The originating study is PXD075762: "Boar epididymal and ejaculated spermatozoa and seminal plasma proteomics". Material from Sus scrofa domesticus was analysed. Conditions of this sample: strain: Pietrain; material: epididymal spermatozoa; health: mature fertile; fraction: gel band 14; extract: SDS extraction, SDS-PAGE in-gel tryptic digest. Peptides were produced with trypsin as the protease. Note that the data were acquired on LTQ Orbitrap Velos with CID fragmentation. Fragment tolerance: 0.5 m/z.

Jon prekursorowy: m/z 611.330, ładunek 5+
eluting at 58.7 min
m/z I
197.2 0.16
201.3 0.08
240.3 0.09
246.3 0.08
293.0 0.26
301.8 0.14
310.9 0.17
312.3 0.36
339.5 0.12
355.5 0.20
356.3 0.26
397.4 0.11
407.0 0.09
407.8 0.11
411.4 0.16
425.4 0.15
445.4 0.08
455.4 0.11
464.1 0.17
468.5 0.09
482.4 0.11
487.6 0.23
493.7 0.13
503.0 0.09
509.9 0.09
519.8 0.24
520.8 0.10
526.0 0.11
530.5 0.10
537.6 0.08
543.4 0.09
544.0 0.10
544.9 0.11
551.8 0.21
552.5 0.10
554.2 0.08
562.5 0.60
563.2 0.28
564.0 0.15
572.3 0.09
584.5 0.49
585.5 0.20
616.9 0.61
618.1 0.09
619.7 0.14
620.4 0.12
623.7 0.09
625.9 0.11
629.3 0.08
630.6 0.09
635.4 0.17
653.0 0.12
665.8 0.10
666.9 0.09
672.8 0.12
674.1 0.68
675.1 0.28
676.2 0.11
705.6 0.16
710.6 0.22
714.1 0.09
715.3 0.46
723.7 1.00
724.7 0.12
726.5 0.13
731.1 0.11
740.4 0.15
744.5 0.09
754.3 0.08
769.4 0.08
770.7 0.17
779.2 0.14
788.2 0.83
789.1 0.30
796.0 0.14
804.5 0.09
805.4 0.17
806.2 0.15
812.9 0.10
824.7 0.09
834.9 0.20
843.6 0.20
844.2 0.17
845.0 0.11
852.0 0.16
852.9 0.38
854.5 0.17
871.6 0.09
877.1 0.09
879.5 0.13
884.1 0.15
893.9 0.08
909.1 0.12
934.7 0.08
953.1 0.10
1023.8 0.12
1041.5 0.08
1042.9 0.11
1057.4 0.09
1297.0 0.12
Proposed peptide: PVDLGKWSGPLSLQEVDERPQHPLQVK (confidence 99%)
Mods: none | Elemental formula: C137H218N38O41 | Calculated mass: 3051.6142 Da | Share of listed intensity explained: 28% | Species: Sus scrofa | Observed mass: 3051.614 Da
Fragment matches:
  197.2 b2+
  246.3 y2+
  312.3 b3+
  425.4 b4+
  482.4 b5+
  487.6 y4+
  584.5 y5+
  585.5 y5+ M+1
  619.7 b12++
  629.3 y16-H2O+++
  674.1 y11++
  723.7 y12++
  740.4 b14++
  788.2 y13++
  804.5 b15++
  893.9 b24+++
  1057.4 y18++